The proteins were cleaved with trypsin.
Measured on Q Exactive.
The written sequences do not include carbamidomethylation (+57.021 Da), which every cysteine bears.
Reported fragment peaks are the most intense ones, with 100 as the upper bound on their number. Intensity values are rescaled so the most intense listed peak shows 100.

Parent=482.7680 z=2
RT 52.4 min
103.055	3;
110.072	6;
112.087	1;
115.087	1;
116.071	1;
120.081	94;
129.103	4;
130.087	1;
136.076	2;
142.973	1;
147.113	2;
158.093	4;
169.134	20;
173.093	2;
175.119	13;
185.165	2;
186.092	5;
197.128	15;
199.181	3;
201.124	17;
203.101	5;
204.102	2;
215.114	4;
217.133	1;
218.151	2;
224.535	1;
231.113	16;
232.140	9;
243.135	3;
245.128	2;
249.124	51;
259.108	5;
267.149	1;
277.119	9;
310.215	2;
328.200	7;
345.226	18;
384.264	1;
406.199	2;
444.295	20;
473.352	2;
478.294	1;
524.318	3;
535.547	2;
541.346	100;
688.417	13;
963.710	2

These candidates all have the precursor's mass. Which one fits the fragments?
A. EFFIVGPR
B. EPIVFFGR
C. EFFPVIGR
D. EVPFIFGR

C, EFFPVIGR. For the b and y ions, the match counts are 4 for A, 2 for B, 7 for C and 2 for D.

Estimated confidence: 99%
Fragment assignments: 112.087 immonium R-NH3 | 120.081 immonium F | 158.093 y1-NH3 | 169.134 int(PV-CO) | 175.119 y1 | 197.128 int(PV) | 215.114 y2-NH3 | 217.133 int(FP-CO) | 232.140 y2 | 245.128 int(FP) | 249.124 a2 | 259.108 b2-H2O | 277.119 b2 | 310.215 int(PVI) | 328.200 y3-NH3 | 345.226 y3 | 444.295 y4 | 524.318 y5-NH3 | 541.346 y5 | 688.417 y6